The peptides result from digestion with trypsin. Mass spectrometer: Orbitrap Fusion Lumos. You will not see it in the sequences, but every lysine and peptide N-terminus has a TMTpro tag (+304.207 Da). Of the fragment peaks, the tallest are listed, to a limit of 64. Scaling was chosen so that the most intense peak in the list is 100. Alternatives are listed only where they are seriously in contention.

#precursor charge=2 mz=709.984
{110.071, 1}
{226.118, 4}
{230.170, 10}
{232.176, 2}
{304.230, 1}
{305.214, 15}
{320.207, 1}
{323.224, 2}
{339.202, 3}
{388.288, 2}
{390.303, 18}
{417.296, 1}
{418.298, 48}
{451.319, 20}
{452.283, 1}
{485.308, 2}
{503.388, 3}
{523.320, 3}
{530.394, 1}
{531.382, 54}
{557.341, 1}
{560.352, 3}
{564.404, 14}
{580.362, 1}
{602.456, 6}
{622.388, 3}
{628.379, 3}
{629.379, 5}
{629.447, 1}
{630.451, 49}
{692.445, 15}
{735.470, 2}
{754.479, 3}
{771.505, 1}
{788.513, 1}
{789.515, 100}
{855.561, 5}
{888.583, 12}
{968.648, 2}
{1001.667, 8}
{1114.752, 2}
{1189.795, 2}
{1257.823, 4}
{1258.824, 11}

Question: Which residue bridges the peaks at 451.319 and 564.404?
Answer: Between the peaks lies a gap of 113.085, matching leucine or isoleucine (L/I), for which the residue mass is 113.084.

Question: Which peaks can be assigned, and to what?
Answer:
ion	m/z
y1+ +K	451.319
y2+ +L	564.404
y4+ +PQ	789.515
y5+ +V	888.583
y6+ +I	1001.667
b1+ +I	418.298
b2+ +I	531.382
b3+ +V	630.451
b5+ +PQ	855.561
b6+ +L	968.648
y4-H2O+	771.505
a1+	390.303
a2+	503.388
a3+	602.456
internal PQ	226.118
internal PQL	339.202
whole tag	305.214

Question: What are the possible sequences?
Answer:
  IIVPQLK (0.95)

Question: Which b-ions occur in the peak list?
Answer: b1, b2, b3, b5 and b6.

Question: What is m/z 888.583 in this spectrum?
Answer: The annotation at m/z 888.583 is y5+, which stands for the last 5 residues (VPQLK), charge 1+.